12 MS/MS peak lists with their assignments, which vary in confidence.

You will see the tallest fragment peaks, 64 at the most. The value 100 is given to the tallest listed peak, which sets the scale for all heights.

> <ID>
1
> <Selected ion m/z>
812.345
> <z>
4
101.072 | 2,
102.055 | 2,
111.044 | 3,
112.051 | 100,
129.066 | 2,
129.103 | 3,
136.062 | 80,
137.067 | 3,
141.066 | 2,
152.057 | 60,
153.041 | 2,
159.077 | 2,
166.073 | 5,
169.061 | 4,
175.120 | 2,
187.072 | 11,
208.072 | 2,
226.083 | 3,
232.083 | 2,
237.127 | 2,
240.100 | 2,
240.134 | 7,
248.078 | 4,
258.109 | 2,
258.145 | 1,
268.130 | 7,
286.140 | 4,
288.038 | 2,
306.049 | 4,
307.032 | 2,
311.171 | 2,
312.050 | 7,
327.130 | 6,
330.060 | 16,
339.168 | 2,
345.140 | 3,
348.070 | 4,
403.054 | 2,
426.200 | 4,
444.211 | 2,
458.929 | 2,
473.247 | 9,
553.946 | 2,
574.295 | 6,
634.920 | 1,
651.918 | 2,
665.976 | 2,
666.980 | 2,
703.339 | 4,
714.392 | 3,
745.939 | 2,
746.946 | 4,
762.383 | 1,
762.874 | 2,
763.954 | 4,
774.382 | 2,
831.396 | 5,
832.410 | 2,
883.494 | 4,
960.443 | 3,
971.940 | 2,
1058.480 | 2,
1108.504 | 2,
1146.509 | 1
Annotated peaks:
175.12 → y1 +R
473.25 → y4 +PNS
237.13 → y4^2
574.30 → y5 +T
703.34 → y6 +E
774.38 → y7 +A
831.40 → y8 +G
960.44 → y9 +E
1146.51 → y11 +GE
187.07 → b2 +EG
286.14 → b3 +V
444.21 → b5 +AS
971.94 → y19-H3PO4^2
1108.50 → y22-H3PO4^2
169.06 → b2-H2O
268.13 → b3-H2O
339.17 → b4-H2O
426.20 → b5-H2O
102.06 → a1
159.08 → a2
258.15 → a3
101.07 → Imm-Q
Possible sequences:
#1 EGVASSGSQETGDAGRKS(+79.97)EDAGEEGAETPNSR at M+1 (prob. 65%)
#2 EGVASSGSQET(+79.97)GDAGRKSEDAGEEGAETPNSR at M+1 (prob. 15%)
#3 EGVASSGS(+79.97)QETGDAGRKSEDAGEEGAETPNSR at M+1 (prob. 5%)
#4 something unlisted (prob. 15%)
Protein match: Probable exocyst complex component sec8 (sec8, Q9HE88)

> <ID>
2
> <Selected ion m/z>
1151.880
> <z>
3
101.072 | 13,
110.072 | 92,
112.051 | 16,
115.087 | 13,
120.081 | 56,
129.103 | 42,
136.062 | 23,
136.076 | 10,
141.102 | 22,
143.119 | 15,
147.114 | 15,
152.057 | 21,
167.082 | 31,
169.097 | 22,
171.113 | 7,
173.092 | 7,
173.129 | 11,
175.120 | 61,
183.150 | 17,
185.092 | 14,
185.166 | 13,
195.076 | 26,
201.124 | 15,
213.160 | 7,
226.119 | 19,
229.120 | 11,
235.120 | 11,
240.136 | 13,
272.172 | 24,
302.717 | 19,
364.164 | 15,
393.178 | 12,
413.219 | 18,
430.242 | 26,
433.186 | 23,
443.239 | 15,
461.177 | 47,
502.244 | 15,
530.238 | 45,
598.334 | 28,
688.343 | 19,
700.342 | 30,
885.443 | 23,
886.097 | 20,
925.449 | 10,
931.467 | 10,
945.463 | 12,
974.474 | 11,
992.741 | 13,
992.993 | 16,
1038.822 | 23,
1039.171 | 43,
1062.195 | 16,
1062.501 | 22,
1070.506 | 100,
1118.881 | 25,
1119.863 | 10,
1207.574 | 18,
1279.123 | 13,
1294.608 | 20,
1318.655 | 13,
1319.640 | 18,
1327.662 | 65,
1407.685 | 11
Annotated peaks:
175.12 → y1 +R
430.24 → y4 +PGT
598.33 → y6 +PA
1070.51 → y10
1207.57 → y11 +H
1294.61 → y12 +S
1407.69 → y13 +L
1279.12 → y24^2
1327.66 → y25^2 +P
171.11 → b2 +GI
413.22 → y4-NH3
1318.66 → y25-H2O^2
700.34 → b7-H3PO4
143.12 → a2
226.12 → internal-APG
364.16 → internal-PEH
110.07 → Imm-H
Possible sequences:
#1 GIPS(+79.97)PEHPPTIVESGLSHELSHPNC(+57.02)TPAPGTR at M+2 (prob. 90%)
PTMs: phosphorylation on S4 and carbamidomethylation on C25; Intensity explained: 37%; Protein match: phosphoserine phosphatase (NCU02004, Q7SFM8)

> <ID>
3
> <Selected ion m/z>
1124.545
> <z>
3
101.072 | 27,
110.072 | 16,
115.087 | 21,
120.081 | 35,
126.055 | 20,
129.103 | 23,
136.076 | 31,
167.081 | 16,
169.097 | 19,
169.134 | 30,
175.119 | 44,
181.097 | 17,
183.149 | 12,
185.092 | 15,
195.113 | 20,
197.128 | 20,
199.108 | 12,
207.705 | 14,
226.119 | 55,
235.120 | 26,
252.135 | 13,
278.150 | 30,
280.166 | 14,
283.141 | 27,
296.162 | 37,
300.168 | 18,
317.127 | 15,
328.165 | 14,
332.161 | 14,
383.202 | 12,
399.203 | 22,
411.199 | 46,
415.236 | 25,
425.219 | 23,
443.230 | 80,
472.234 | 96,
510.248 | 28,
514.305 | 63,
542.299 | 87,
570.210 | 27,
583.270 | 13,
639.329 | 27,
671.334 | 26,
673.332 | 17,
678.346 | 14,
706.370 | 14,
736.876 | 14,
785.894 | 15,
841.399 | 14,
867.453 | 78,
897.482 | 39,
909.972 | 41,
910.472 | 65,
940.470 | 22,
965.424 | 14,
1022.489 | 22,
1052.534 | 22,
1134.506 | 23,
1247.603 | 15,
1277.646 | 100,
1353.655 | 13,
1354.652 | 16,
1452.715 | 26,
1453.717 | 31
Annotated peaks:
175.12 → y1 +R
195.11 → y3^2 +VD
252.14 → y4^2 +N
897.48 → y8
510.25 → b9^2
1134.51 → b10 +D
1247.60 → b11 +I
736.88 → y15-H3PO4^2
940.47 → b18-NH3^2
120.08 → Imm-F
Possible sequences:
#1 RTLSSPFDDDIPSIASPPPGTPGS(+79.97)PPTVNVDR at M+2 (prob. 30%)
#2 RTLSSPFDDDIPSIASPPPGT(+79.97)PGSPPTVNVDR at M+2 (prob. 20%)
#3 RTLSSPFDDDIPSIAS(+79.97)PPPGTPGSPPTVNVDR at M+2 (prob. 15%)
#4 SPGSVRSFSNSSIM(+15.99)SQHPGQSGQTQQGPGLRR (prob. 10%)
#5 something unlisted (prob. 25%)

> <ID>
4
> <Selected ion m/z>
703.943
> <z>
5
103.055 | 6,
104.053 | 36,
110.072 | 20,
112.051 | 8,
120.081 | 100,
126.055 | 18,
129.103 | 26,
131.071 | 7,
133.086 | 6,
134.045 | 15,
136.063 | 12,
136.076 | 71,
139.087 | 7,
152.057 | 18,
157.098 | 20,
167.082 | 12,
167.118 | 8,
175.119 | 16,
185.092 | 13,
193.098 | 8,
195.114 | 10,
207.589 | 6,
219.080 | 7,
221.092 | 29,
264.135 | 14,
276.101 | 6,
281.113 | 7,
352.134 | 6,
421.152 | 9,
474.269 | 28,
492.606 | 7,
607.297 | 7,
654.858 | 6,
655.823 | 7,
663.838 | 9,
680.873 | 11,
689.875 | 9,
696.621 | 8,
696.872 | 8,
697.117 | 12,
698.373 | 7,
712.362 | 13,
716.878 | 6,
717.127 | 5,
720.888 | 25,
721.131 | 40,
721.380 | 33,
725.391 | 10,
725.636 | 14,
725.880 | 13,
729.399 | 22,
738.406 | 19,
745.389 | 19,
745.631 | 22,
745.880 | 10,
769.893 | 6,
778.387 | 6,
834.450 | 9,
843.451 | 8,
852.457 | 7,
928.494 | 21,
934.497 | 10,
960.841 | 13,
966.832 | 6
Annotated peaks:
175.12 → y1 +R
474.27 → y4 +PTT
778.39 → y14^2
221.09 → b2 +YG
352.13 → b3 +M
834.45 → y8-H3PO4
680.87 → y13-H3PO4^2
729.40 → y14-H3PO4^2
421.15 → b4-H2O
193.10 → a2
276.10 → internal-GMS
104.05 → Imm-M
110.07 → Imm-H
136.08 → Imm-Y
Possible sequences:
#1 YGMSPPPSATGSRPAHHNLPPVSSRPPPS(+79.97)PTTR at M+2 (prob. 20%)
#2 YGMS(+79.97)PPPSATGSRPAHHNLPPVSSRPPPSPTTR at M+2 (prob. 15%)
#3 YGMSPPPSATGSRPAHHNLPPVSS(+79.97)RPPPSPTTR at M+2 (prob. 10%)
#4 YGMSPPPSATGSRPAHHNLPPVS(+79.97)SRPPPSPTTR at M+2 (prob. 10%)
#5 something unlisted (prob. 45%)

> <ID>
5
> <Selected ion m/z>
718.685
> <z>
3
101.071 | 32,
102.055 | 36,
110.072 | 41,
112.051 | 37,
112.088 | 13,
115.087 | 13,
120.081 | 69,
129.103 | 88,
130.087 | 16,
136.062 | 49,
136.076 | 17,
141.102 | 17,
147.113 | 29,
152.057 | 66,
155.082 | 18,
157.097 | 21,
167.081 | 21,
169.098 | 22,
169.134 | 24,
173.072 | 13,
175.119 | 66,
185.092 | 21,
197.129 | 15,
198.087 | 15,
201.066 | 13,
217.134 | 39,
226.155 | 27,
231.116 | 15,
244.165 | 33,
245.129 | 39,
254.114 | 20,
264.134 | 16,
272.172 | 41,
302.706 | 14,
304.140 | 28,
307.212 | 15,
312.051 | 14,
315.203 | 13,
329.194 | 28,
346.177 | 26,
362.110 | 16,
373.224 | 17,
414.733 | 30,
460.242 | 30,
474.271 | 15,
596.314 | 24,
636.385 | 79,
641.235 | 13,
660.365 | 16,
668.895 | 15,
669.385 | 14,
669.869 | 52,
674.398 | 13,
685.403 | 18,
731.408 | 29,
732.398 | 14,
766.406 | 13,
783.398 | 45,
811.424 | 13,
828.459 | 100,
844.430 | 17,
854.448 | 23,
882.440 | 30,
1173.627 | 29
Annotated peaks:
175.12 → y1 +R
373.22 → y3 +PT
474.27 → y4 +T
731.41 → y7 +GSL
828.46 → y8 +P
414.73 → y8^2
1173.63 → y11 +PFT
811.42 → y8-NH3
596.31 → b6-H3PO4
882.44 → b9-H3PO4
346.18 → internal-PFT
101.07 → Imm-Q
112.09 → Imm-R-NH3
120.08 → Imm-F
Possible sequences:
#1 S(+79.97)RPSSVQSAPFTPGSLTPTR at M+1 (prob. 45%)
#2 SRPSS(+79.97)VQSAPFTPGSLTPTR at M+1 (prob. 20%)
#3 SRPS(+79.97)SVQSAPFTPGSLTPTR at M+1 (prob. 20%)
#4 something unlisted (prob. 15%)
Protein match: Uncharacterized protein (NCU04558, Q7RW17)

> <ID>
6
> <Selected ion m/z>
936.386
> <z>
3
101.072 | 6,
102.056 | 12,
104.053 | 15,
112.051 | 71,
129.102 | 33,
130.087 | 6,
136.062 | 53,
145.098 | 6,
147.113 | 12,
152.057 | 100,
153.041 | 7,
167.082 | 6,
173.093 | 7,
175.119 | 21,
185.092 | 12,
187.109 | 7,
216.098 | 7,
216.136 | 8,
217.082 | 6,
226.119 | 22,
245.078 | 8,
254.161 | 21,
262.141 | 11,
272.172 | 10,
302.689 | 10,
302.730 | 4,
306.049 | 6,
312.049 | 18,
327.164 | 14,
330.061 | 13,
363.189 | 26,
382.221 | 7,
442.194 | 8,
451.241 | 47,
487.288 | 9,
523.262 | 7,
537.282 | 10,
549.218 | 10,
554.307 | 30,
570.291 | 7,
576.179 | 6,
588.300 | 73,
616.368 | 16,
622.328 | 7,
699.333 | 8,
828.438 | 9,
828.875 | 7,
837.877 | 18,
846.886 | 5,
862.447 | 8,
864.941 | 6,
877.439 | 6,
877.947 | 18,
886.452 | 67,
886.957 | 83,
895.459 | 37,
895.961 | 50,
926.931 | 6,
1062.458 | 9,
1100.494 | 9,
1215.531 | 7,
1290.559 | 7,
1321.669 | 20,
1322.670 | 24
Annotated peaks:
147.11 → y1 +K
262.14 → y2 +D
363.19 → y3 +T
588.30 → y5 +PQ
216.14 → b2 +SK
487.29 → b5 +TAV
1062.46 → b10
1290.56 → b12 +VE
129.10 → y1-H2O
130.09 → y1-NH3
173.09 → y3-H2O^2
570.29 → y5-H2O
699.33 → y6-NH3
1100.49 → y10-H3PO4
1215.53 → y11-H3PO4
101.07 → Imm-Q
102.06 → Imm-E
104.05 → Imm-M
Possible sequences:
#1 SKTAVSEDEDVEMADAS(+79.97)DEQPQTDK at M+2 (prob. 90%)
PTMs: phosphorylation on S17; Intensity explained: 22%; Protein match: PWWP domain-containing protein (crf4-3, Q7SH45)

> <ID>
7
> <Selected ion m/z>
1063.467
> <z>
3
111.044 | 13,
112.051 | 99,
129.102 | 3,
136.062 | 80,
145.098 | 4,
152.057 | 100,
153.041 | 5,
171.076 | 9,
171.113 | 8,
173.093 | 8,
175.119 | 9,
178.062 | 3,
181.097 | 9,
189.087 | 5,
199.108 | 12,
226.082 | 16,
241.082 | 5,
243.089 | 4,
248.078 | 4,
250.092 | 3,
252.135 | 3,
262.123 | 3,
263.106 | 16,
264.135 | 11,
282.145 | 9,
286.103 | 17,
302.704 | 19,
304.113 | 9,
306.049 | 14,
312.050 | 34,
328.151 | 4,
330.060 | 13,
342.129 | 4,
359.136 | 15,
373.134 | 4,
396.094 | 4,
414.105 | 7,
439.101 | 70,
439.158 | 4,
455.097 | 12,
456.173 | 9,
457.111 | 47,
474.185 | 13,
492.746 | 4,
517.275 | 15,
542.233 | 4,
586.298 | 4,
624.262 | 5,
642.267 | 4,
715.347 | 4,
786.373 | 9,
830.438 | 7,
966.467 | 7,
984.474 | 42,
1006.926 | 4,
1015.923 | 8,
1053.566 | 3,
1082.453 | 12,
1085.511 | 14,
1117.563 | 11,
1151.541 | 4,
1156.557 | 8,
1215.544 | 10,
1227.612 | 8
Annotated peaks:
175.12 → y1 +R
517.28 → y5
1082.45 → y10
1215.54 → y24^2
189.09 → b2 +ST
304.11 → b3 +D
586.30 → y6-H3PO4
715.35 → y7-H3PO4
786.37 → y8-H3PO4
984.47 → y10-H3PO4
492.75 → y10-H3PO4^2
1085.51 → y11-H3PO4
1156.56 → y12-H3PO4
1227.61 → y13-H3PO4
171.08 → b2-H2O
286.10 → b3-H2O
373.13 → b4-H2O
474.19 → b5-H2O
642.27 → b7-H2O
328.15 → internal-PTE
Possible sequences:
#1 STDSTPAPTESTTSQPTTAAATPTAES(+79.97)GPSTR at M+2 (prob. 90%)
PTMs: phosphorylation on S27; Intensity explained: 22%; Protein match: Myb-like domain-containing protein (NCU07543, Q7S305)

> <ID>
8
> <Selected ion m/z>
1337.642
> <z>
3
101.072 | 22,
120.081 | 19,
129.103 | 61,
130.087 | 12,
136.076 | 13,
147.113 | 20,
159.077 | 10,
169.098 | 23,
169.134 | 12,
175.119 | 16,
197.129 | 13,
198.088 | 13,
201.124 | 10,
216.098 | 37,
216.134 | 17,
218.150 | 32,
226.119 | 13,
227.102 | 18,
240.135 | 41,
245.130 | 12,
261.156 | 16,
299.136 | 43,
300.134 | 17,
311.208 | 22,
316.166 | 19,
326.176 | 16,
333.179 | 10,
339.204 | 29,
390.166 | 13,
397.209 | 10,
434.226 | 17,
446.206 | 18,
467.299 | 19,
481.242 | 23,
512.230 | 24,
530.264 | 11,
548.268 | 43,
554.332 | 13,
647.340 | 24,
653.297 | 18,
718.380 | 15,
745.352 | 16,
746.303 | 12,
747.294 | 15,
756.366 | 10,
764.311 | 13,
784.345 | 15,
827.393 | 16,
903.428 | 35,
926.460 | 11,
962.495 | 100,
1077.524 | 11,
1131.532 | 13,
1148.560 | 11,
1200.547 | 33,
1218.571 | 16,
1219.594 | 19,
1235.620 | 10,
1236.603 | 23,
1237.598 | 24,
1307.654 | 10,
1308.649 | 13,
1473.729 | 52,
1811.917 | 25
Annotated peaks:
147.11 → y1 +K
218.15 → y2 +A
333.18 → y3 +D
434.23 → y4 +T
548.27 → y5 +N
647.34 → y6 +V
718.38 → y7 +A
962.50 → y9 +PF
1077.52 → y10 +D
1148.56 → y11 +A
1473.73 → y14 +PVE
1811.92 → y18
159.08 → b2 +TG
903.43 → b9
1131.53 → b11 +PM
129.10 → y1-H2O
130.09 → y1-NH3
201.12 → y2-NH3
530.26 → y5-H2O
1200.55 → b12-H3PO4
240.14 → internal-PAA
316.17 → internal-PFA
339.20 → internal-PAAV
397.21 → internal-PVEA
101.07 → Imm-Q
120.08 → Imm-F
Possible sequences:
#1 TGQSATSNRPMS(+79.97)PASITSQSKPAAVPVEADPFAVNTDAK at M+2 (prob. 25%)
#2 TGQSATSNRPMSPAS(+79.97)ITSQSKPAAVPVEADPFAVNTDAK at M+2 (prob. 20%)
#3 TGQSATSNRPMSPASITS(+79.97)QSKPAAVPVEADPFAVNTDAK at M+2 (prob. 20%)
#4 TGQSATSNRPMSPASITSQS(+79.97)KPAAVPVEADPFAVNTDAK at M+2 (prob. 15%)
#5 something unlisted (prob. 20%)

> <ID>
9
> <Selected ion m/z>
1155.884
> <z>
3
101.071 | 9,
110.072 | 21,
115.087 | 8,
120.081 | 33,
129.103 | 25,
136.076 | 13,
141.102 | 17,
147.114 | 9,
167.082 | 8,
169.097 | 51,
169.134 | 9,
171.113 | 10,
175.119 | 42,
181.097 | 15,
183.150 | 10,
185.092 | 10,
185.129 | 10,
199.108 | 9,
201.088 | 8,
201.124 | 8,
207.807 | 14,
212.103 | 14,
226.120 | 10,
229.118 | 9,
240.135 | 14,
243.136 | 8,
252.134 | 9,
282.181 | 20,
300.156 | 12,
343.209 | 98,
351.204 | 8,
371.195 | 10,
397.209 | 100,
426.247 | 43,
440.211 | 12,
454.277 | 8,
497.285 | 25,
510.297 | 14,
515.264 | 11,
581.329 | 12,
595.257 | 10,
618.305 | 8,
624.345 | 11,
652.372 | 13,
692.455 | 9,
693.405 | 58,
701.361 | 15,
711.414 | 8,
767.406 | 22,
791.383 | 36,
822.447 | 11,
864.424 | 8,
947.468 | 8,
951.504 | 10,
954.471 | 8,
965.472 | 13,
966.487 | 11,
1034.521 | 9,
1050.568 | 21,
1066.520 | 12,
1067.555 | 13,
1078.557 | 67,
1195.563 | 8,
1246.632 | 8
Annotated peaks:
175.12 → y1 +R
343.21 → y3 +PA
595.26 → y5 +AT(+79.97)
791.38 → y7 +PV
701.36 → b6
864.42 → b7 +Y
965.47 → b8 +T
1078.56 → b9 +I
1246.63 → b11 +PA
426.25 → y4-H3PO4
497.29 → y5-H3PO4
693.41 → y7-H3PO4
822.45 → y8-H3PO4
1066.52 → y10-H3PO4
1195.56 → y11-H3PO4
185.09 → b2-H2O
947.47 → b8-H2O
141.10 → internal-PA-CO
169.10 → internal-PA
171.11 → internal-VA
185.13 → internal-AI
201.09 → internal-EA
201.12 → internal-ID-CO
229.12 → internal-ID
243.14 → internal-LE
282.18 → internal-IPA
300.16 → internal-AID
371.20 → internal-DLAA
397.21 → internal-PAID
510.30 → internal-PAIDL
581.33 → internal-PAIDLA
101.07 → Imm-Q
136.08 → Imm-Y
Possible sequences:
#1 TTQRVDYTIPAIDLAALEAEEDEEPVAT(+79.97)PAR at M+1 (prob. 90%)
PTMs: phosphorylation on T28; Intensity explained: 67%; Protein match: AAA+ ATPase domain-containing protein (NCU06484, Q7RYJ0)

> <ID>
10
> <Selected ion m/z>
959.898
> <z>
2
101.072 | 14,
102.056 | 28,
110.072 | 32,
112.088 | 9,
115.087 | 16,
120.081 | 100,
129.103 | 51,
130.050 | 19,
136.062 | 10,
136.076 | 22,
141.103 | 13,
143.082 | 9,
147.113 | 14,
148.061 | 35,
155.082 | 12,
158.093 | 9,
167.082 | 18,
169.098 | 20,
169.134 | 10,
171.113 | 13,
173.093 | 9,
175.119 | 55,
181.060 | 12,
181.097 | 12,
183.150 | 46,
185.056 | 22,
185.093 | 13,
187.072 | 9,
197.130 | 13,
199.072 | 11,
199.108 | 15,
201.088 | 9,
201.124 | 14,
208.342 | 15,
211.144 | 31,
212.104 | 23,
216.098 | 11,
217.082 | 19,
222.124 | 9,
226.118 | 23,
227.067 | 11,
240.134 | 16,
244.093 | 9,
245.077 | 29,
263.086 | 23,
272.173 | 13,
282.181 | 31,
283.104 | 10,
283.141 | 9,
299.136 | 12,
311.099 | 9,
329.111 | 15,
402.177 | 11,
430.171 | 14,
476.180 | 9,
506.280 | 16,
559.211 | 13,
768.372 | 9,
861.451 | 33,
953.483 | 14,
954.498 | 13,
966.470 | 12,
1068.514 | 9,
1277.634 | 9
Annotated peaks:
175.12 → y1 +R
506.28 → y4 +TVM
768.37 → y6 +FD
953.48 → y8 +GK
1068.51 → y9 +D
158.09 → y1-NH3
329.11 → b4-H3PO4
476.18 → b5-H3PO4
101.07 → Imm-Q
112.09 → Imm-R-NH3
120.08 → Imm-F
Possible sequences:
#1 S(+79.97)GSDFFQDGKFDTVMR at M+2 (prob. 70%)
#2 SGS(+79.97)DFFQDGKFDTVMR at M+2 (prob. 15%)
Protein match: NACHT domain-containing protein (NCU08565, Q7SB29)

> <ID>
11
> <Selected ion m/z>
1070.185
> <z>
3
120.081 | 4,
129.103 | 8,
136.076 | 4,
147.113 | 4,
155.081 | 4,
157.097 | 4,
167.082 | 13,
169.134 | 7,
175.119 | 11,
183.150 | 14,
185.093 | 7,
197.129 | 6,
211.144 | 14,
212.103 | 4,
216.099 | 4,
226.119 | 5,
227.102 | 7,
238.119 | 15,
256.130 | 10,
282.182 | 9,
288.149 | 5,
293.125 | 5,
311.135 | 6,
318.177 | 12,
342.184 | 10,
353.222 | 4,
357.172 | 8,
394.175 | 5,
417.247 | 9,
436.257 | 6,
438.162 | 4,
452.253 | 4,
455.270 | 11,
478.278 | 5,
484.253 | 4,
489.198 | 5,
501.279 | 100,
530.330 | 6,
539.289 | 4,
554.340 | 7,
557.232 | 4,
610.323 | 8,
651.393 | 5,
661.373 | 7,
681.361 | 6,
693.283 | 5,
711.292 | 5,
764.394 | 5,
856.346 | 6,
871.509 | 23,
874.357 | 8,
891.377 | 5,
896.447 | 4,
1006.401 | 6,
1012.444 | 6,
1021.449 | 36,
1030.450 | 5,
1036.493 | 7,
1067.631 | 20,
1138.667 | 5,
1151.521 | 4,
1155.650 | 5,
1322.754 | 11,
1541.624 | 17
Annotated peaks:
147.11 → y1 +K
318.18 → y3 +GN
417.25 → y4 +V
530.33 → y5 +L
661.37 → y6 +M
871.51 → y8 +PI
436.26 → y8^2
1067.63 → y10 +PV
1138.67 → y11 +A
1322.75 → y13 +PS
129.10 → y1-H2O
136.08 → Imm-Y
Possible sequences:
#1 ESTSS(+79.97)PSAYPGSSPLAATNPSAPVPIMLVGNK at M+1 (prob. 40%)
#2 ESTS(+79.97)SPSAYPGSSPLAATNPSAPVPIMLVGNK at M+1 (prob. 10%)
#3 ES(+79.97)TSSPSAYPGSSPLAATNPSAPVPIMLVGNK at M+1 (prob. 10%)
#4 ESTSSPSAYPGSS(+79.97)PLAATNPSAPVPIMLVGNK at M+1 (prob. 5%)
#5 something unlisted (prob. 35%)

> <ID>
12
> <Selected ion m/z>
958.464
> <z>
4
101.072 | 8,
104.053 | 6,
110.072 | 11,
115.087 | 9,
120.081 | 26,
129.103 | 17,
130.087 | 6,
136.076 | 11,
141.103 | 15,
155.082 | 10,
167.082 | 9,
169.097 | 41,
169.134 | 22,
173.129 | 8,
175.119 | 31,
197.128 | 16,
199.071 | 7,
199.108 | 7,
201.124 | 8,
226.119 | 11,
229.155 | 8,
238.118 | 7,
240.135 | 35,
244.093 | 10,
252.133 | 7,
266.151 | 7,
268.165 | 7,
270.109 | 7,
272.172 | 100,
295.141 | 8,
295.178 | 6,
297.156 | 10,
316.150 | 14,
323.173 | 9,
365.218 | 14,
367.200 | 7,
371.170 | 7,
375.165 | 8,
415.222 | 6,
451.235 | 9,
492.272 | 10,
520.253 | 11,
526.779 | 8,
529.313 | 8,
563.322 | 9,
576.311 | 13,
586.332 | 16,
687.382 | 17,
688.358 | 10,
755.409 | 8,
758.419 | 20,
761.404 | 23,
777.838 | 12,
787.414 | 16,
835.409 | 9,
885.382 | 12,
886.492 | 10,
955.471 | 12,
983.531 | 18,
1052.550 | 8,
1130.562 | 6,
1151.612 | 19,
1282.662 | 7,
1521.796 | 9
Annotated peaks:
175.12 → y1 +R
529.31 → y5
586.33 → y6 +G
687.38 → y7 +T
758.42 → y8 +A
983.53 → y10 +PQ
492.27 → y10^2
1130.56 → b11
1052.55 → y11-H3PO4
526.78 → y11-H3PO4^2
1151.61 → y12-H3PO4
576.31 → y12-H3PO4^2
1282.66 → y13-H3PO4
1521.80 → y16-H3PO4
761.40 → y16-H3PO4^2
226.12 → internal-GPA
240.14 → internal-PAA
252.13 → internal-PGP
266.15 → internal-PAP
268.17 → internal-APV
297.16 → internal-PAQ
323.17 → internal-PGPA
365.22 → internal-PAPV
367.20 → internal-PTPA
451.24 → internal-PGPAQ
563.32 → internal-PTPAPV
101.07 → Imm-Q
104.05 → Imm-M
120.08 → Imm-F
Possible sequences:
#1 FDGFTPTPAPVPVPGPAQS(+79.97)PAVPAAMVS(+79.97)PQATGSGPIR at M+1 (prob. 75%)
#2 FDGFT(+79.97)PTPAPVPVPGPAQSPAVPAAMVS(+79.97)PQATGSGPIR at M+1 (prob. 5%)
#3 FDGFTPT(+79.97)PAPVPVPGPAQSPAVPAAMVS(+79.97)PQATGSGPIR at M+1 (prob. 5%)
#4 something unlisted (prob. 15%)
Protein match: EF hand domain-containing protein (NCU09469, Q7SC12)

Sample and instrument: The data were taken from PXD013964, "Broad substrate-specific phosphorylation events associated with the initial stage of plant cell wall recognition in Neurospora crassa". The sample material stems from Neurospora crassa. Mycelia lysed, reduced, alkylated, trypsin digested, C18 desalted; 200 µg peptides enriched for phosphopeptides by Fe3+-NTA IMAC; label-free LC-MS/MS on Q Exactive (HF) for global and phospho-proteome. Protease for the digest: trypsin.